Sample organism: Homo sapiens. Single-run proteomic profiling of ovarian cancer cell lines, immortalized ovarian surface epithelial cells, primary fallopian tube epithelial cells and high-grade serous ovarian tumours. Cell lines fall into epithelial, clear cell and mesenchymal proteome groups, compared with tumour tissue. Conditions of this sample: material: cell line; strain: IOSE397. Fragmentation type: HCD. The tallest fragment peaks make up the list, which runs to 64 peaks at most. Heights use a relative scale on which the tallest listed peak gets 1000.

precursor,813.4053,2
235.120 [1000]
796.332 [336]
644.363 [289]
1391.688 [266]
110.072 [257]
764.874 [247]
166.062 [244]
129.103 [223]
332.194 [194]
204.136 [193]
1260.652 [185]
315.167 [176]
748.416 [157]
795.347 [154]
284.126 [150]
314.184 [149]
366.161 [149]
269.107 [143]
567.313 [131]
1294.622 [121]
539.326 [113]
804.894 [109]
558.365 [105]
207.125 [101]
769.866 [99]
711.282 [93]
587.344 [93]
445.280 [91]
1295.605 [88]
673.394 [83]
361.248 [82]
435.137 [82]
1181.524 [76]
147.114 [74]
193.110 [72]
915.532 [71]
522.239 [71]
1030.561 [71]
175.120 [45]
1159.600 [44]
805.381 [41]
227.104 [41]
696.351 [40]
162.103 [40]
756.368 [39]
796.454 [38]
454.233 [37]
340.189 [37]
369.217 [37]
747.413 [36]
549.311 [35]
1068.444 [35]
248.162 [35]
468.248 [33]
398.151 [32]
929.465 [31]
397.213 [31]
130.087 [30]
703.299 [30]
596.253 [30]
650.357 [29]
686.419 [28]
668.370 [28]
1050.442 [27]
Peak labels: 235.120 = b2 | 1391.688 = y12 | 110.072 = imm. H | 764.874 = y13^2 | 129.103 = y1-H2O | 332.194 = y3 | 204.136 = y2 | 1260.652 = y11 | 315.167 = y3-NH3 | 314.184 = y3-H2O | 366.161 = b3 | 269.107 = internal-HM | 1294.622 = b11 | 804.894 = p-NH3^2 | 558.365 = y5 | 207.125 = a2 | 711.282 = b6 | 445.280 = y4 | 673.394 = y6 | 1181.524 = b10 | 147.114 = y1 | 915.532 = y8 | 1030.561 = y9 | 1159.600 = y10 | 696.351 = y12^2 | 756.368 = y13-NH3^2 | 1068.444 = b9 | 130.087 = y1-NH3 | 596.253 = b5 | 1050.442 = b9-H2O
Call: PHMTEDNKDLIQGK
Reliability: almost certain
Modifications: none; Monoisotopic mass: 1624.7879 Da; Error: +5.0 ppm; Protein's organism: Homo sapiens; Order taken from the database: N7-K8